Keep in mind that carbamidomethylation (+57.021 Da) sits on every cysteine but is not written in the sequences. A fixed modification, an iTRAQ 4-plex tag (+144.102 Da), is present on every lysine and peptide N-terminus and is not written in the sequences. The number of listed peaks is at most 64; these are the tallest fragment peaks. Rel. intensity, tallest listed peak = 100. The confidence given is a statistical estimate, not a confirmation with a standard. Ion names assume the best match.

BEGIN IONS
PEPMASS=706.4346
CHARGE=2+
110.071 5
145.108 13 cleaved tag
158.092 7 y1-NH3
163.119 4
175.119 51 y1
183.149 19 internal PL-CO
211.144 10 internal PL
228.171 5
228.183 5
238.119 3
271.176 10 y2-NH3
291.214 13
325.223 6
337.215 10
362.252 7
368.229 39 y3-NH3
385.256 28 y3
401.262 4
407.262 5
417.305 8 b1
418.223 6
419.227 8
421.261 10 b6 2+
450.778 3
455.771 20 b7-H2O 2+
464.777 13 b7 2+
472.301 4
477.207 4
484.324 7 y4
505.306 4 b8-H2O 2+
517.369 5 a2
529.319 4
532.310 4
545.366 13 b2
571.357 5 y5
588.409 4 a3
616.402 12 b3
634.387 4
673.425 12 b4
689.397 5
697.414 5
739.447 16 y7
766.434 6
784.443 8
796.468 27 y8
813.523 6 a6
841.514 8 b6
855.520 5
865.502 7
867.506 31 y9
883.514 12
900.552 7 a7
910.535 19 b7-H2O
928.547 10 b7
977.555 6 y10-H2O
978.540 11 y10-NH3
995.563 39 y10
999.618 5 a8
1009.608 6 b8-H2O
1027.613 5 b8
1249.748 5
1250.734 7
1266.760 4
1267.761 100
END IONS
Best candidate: KQAGPASVPLR
Estimated confidence: secure, 99%
Mods: only the fixed ones | Elemental formula: C57[13C]6H110N18[15N]2O16 | Theoretical neutral mass: 1410.8551 Da | Bonds covered: 8 of 10 | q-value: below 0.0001 | Protein match: Protein disulfide-isomerase A3 (Pdia3, P27773) | Location: 130-140 | Observed mass: 1410.855 Da

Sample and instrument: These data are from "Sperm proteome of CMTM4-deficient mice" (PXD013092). Sample source (organism): Mus musculus. Sample conditions: material: sperm; itraq mix: Cmtm4 knockout and wild type. Enzyme used for proteolysis: trypsin. The spectra were recorded on Q Exactive.